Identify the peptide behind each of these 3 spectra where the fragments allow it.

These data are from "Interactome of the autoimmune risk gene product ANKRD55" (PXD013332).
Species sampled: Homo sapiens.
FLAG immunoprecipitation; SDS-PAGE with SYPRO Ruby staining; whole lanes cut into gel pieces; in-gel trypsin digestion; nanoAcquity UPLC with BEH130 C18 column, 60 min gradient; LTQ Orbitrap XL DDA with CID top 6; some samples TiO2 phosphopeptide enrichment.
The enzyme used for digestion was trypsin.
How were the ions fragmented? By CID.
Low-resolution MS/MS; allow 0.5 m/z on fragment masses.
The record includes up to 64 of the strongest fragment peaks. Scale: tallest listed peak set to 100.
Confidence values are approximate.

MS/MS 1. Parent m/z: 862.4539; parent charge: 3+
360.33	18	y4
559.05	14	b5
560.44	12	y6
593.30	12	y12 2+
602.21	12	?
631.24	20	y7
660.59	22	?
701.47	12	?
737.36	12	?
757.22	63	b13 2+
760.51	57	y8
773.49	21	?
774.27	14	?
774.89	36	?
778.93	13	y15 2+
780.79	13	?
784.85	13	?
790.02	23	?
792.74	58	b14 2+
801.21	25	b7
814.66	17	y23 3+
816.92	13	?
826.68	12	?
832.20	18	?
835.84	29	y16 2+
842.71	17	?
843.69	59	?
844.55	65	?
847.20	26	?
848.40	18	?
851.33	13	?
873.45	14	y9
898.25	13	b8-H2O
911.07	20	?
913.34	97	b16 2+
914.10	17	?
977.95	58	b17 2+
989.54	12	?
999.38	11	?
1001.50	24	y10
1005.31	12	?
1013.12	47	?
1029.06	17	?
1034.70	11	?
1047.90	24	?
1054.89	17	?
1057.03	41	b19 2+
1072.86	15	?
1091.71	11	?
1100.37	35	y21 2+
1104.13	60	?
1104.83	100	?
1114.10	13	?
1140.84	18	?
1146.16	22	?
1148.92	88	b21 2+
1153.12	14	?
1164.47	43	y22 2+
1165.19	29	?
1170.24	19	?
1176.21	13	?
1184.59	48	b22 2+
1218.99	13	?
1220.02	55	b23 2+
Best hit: [+57.0215]-SLEGDLEDLKDQIAQLEASLAAAK
Confidence: favoured
Neutral mass: 2584.340 Da

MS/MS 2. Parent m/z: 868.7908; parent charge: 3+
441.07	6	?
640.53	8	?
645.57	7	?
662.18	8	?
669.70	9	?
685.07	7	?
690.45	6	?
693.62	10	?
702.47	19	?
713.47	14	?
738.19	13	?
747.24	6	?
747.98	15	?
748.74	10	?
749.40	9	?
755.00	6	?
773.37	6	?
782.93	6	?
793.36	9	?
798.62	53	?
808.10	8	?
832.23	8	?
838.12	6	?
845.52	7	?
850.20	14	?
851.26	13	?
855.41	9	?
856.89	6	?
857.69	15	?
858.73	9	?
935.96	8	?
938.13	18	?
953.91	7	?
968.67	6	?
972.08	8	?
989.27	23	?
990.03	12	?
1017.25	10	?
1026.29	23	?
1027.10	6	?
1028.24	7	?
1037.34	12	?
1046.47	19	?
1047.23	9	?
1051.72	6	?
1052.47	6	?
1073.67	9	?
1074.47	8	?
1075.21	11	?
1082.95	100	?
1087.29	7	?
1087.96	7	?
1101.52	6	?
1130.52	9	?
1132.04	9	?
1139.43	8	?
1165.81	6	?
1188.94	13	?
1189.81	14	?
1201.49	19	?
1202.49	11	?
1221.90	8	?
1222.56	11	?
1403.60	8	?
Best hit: no reliable match
Neutral mass: 2603.351 Da

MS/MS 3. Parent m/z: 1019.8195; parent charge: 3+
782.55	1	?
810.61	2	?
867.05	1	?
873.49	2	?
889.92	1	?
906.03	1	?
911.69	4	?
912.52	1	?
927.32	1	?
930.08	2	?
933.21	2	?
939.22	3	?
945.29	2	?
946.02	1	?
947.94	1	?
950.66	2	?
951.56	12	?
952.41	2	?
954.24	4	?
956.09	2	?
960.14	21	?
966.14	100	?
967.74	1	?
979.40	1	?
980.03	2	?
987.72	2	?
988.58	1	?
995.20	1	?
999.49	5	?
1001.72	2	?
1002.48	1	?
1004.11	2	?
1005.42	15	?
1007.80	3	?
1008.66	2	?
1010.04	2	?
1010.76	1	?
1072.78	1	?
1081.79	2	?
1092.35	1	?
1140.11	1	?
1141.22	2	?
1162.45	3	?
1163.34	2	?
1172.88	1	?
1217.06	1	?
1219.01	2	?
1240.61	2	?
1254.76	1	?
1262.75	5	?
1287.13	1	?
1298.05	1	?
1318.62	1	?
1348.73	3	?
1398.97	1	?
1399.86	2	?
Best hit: unidentified
Neutral mass: 3056.437 Da